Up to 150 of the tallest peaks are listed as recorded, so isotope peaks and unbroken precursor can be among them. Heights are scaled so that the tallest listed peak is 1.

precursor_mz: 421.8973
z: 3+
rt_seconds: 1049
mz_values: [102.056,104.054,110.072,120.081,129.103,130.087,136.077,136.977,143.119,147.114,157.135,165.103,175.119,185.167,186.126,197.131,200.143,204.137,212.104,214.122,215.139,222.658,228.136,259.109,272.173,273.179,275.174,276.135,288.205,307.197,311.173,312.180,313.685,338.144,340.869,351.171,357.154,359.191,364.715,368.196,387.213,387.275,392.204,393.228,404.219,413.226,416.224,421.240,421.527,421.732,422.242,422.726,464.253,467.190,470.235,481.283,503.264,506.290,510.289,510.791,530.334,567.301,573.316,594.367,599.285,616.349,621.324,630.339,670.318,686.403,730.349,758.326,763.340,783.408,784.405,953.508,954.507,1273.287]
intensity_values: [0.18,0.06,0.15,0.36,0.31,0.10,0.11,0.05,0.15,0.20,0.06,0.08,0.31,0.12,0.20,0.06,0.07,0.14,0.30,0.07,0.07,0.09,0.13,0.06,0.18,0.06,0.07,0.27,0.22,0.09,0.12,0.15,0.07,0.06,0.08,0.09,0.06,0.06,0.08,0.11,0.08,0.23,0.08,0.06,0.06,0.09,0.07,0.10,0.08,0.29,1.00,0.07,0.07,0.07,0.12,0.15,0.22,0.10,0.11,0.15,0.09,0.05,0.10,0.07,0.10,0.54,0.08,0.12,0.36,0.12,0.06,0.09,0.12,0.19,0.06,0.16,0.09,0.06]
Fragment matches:
147.114: y1 +K
204.137: y2 +G
470.235: y4 +HE
599.285: y5 +E
670.318: y6 +A
783.408: y7 +L
392.204: y7++
953.508: y9 +GI
212.104: b2 +PN
311.173: b3 +V
368.196: b4 +G
481.283: b5 +I
594.367: b6 +L
129.103: y1-H2O
130.087: y1-NH3
186.126: y2-H2O
351.171: b4-NH3
464.253: b5-NH3
416.224: parent-NH3+++
467.190: internal-AEHE
102.056: immonium E
110.072: immonium H
784.405: y7 13C
954.507: y9 13C
Putative peptide: PNVGILAEHEGK (0.99)
Error: +6.5 ppm
Backbone bonds with an ion: 9 of 11
Protein's organism: Acididesulfobacillus acetoxydans
Termini: one end was not made by the enzyme
Order not shown by the fragments: P1-N2, H9-E10

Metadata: Sample organism: Acididesulfobacillus acetoxydans. Experimental condition: strain: DSM 29876; material: cells; medium: anoxic basal medium with glycerol and yeast extract; time: mid-exponential phase; treatment: nitrate as electron acceptor (20 mM nitrate). Peptides were generated by digestion with trypsin. Fragmentation was carried out by HCD, with Orbitrap Exploris 480 as the instrument.